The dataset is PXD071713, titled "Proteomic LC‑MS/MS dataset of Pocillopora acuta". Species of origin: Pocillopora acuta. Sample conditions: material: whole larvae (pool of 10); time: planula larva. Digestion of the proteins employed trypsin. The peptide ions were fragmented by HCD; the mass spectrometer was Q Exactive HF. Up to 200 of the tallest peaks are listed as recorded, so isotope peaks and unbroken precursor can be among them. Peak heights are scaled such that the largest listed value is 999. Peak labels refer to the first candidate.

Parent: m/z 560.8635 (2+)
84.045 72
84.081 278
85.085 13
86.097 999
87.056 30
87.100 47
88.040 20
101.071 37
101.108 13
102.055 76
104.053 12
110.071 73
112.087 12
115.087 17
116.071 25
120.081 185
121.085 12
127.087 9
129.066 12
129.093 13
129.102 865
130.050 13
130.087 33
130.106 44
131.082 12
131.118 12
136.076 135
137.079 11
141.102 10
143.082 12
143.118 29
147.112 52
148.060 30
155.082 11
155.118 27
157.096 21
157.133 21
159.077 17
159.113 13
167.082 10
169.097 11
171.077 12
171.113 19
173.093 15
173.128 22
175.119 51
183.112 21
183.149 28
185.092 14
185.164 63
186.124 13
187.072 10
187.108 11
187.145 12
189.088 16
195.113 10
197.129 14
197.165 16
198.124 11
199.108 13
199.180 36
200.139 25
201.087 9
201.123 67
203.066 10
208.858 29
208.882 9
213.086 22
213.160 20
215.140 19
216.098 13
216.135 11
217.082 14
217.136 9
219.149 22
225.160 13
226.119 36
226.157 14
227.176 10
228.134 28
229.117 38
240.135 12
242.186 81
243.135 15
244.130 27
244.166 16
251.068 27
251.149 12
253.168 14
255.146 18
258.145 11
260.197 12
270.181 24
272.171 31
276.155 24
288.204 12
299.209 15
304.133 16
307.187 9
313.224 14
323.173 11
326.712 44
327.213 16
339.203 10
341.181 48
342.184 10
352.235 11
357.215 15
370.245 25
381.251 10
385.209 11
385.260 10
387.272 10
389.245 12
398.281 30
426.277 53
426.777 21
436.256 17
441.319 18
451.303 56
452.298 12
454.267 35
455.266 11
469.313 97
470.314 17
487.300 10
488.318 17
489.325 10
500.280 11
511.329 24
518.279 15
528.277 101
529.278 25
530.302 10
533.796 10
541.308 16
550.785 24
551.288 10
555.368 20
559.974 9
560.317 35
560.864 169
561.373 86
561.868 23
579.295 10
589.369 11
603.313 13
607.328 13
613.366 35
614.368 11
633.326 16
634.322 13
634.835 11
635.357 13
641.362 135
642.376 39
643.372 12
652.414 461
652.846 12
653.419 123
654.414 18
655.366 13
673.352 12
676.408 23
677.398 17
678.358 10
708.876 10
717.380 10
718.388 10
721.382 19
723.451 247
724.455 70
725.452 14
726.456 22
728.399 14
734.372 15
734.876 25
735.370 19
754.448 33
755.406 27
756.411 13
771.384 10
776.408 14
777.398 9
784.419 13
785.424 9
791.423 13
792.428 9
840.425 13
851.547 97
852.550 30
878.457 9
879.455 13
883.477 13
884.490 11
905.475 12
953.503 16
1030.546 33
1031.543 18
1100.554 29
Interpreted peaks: 84.081 = imm(K-NH3), 85.085 = imm(K-NH3) M+1, 86.097 = imm(L/I), 87.100 = imm(L/I) M+1, 101.108 = imm(K), 112.087 = imm(R-NH3), 127.087 = internal-PG-CO, 129.102 = a2, 130.106 = a2 M+1, 141.102 = internal-AP-CO, 143.118 = internal-GI-CO, 155.082 = internal-PG, 157.096 = b2, 169.097 = internal-AP, 171.113 = internal-GI, 175.119 = y1, 199.180 = internal-II-CO, 200.139 = internal-KA, 226.119 = internal-APG, 226.157 = b5-H2O++, 227.176 = internal-II, 242.186 = a3, 255.146 = y2-NH3, 270.181 = b3, 272.171 = y2, 299.209 = internal-GIK, 313.224 = internal-IKA, 326.712 = y6++, 327.213 = y6++ M+1, 339.203 = internal-APGI, 370.245 = internal-GIKA, 381.251 = b4-NH3, 385.260 = y3, 398.281 = b4, 426.277 = y8++, 426.777 = y8++ M+1, 441.319 = a5, 451.303 = b5-H2O, 469.313 = b5, 470.314 = b5 M+1, 511.329 = y10++, 560.864 = precursor++, 652.414 = y6, 653.419 = y6 M+1, 723.451 = y7, 724.455 = y7 M+1, 725.452 = y7 M+2, 851.547 = y8, 852.550 = y8 M+1
Peptide matches:
  VGIKAPGIIPR | confident
Theoretical neutral mass: 1119.7128 Da
Measured neutral mass: 1119.712 Da
Residues whose order the peaks leave open: P6-I8